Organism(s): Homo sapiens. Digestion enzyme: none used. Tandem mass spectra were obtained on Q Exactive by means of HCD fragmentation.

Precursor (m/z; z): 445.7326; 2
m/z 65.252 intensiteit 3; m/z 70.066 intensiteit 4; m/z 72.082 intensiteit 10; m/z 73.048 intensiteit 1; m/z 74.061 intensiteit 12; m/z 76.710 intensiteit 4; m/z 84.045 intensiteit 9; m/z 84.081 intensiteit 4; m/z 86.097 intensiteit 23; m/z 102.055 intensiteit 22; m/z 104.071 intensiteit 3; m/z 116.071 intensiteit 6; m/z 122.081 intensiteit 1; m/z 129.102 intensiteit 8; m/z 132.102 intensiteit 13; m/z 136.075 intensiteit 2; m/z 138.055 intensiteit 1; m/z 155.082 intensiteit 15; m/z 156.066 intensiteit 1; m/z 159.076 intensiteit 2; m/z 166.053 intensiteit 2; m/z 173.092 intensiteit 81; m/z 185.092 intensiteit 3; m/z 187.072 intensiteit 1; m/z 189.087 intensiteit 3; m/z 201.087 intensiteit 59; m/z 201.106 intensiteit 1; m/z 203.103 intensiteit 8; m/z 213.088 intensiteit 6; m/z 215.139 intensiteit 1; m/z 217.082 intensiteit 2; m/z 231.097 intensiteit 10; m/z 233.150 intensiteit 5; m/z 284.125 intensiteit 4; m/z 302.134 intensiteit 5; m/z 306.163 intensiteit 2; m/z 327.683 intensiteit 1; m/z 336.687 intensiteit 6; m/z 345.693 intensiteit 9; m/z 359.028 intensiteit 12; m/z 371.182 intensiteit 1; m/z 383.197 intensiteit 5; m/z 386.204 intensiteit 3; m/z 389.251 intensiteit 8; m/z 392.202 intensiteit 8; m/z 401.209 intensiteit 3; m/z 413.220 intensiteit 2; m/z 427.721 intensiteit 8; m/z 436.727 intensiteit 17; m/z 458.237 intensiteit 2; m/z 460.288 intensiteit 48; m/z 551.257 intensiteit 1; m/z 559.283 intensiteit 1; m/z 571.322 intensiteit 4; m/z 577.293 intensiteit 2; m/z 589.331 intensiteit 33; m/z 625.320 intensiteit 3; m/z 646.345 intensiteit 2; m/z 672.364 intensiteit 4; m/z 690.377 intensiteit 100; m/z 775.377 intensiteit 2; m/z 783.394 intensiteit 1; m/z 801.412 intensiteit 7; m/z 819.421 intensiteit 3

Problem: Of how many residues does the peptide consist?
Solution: 8 residues.

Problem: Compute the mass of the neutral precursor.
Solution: It comes to 889.451 Da, via (m/z − 1.00728) × 2.

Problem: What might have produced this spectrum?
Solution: AETEARTL - 0.99

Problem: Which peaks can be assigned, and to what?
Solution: Imm-T (74.06) | Imm-E-H2O (84.05) | Imm-L/I (86.10) | Imm-E (102.06) | y1 (132.10) | a2 (173.09) | b2 (201.09) | ET-CO internal (203.10) | ET-H2O internal (213.09) | y2-H2O (215.14) | ET internal (231.10) | y2 (233.15) | b3-H2O (284.13) | b3 (302.13) | y6-H2O²⁺ (336.69) | y6²⁺ (345.69) | b7-H2O²⁺ (371.18) | y3 (389.25) | y7-H2O²⁺ (401.21) | precursor-H2O²⁺ (436.73) | TEAR internal (458.24) | y4 (460.29) | y5-H2O (571.32) | y5 (589.33) | y6-H2O (672.36) | y6 (690.38) | y7-H2O (801.41) | y7 (819.42)

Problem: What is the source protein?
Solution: Protein CIP2A (CIP2A, Q8TCG1), residues 668 to 675.

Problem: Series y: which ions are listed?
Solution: y1, y2, y3, y4, y5, y6 and y7.

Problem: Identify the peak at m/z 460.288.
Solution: The ion y4 accounts for m/z 460.288: the last 4 residues (ARTL), charge 1+.

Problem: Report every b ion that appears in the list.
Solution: b2 and b3.